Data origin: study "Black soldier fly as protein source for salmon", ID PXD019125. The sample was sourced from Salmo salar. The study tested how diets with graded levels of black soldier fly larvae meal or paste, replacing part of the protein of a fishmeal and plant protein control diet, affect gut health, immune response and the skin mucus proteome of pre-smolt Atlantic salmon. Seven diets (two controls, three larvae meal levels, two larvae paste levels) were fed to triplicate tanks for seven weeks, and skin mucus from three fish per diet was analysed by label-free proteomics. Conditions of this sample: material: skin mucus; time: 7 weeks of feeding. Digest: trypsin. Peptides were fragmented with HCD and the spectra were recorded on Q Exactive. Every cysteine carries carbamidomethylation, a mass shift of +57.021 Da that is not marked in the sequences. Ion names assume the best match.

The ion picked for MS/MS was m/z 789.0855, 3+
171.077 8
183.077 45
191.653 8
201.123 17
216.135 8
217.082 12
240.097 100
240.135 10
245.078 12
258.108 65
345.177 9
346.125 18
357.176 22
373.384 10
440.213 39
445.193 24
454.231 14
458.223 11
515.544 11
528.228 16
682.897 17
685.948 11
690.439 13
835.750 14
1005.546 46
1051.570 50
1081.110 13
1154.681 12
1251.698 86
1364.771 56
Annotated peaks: {"y8": 1051.570, "y10 +TV": 1251.698, "y11 +I": 1364.771, "b3 +[+42.0106]-ASG": 258.108, "b4 +V": 357.176, "b5 +T": 458.223, "b2-H2O": 183.077, "b3-H2O": 240.097, "b5-H2O": 440.213, "internal-VT": 201.123, "internal-TD": 217.082, "internal-DE": 245.078, "internal-SGVT": 345.177, "internal-TDE": 346.125, "internal-VTDE": 445.193}
Putative IDs: {"[+42.0106]-ASGVTVTDEVITVFNEMKVRK": "90%"}
Mods: acetylation on the N-terminus | Chemical formula: C103H173N27O34S | Precursor error: -0.5 ppm | Species: Salmo salar | Precursor neutral mass: 2364.235 Da